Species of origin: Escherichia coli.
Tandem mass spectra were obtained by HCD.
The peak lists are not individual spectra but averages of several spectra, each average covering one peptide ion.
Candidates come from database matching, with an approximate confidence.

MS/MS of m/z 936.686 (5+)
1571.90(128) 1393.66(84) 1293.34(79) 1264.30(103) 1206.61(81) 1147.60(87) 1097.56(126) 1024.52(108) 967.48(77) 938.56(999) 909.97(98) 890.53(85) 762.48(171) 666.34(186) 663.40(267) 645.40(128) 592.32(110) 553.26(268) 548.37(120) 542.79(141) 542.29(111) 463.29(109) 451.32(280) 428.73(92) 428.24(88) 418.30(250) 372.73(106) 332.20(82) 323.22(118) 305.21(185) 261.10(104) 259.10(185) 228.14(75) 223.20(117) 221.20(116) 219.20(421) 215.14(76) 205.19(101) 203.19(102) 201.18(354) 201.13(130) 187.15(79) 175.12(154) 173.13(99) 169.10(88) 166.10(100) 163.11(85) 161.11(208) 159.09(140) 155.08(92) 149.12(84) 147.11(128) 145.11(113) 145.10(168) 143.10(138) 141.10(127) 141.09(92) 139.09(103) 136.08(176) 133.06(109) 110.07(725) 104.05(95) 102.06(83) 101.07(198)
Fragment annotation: 175.12 -> y1 +R, 553.26 -> y4 +AFC[Carbamidomethyl], 666.34 -> y5 +L, 909.97 -> y15++, 967.48 -> y16++ +D, 1097.56 -> y18++ +FI, 463.29 -> b2 +[iTRAQ8plex]-TG, 663.40 -> b4 +VT, 762.48 -> b5 +V, 890.53 -> b6 +Q, 645.40 -> b4-H2O, 332.20 -> int(LAF), 101.07 -> Imm-Q, 102.06 -> Imm-E, 110.07 -> Imm-H, 305.21 -> whole tag
Best hit: [iTRAQ8plex]-TGVTVQSSLDAVK[iTRAQ8plex]DDFDVFIDFTRPEGTLNHLAFC[Carbamidomethyl]R
How sure: 0.90
PTMs: an iTRAQ 8-plex tag on the N-terminus, an iTRAQ 8-plex tag on K13 and carbamidomethylation on C35 | Elemental formula: C194[13C]14H324N54[15N]2O64S | Theoretical neutral mass: 4678.3951 Da | Matched intensity: 29% | Cleavages seen: 10 of 35 | Organism: Escherichia coli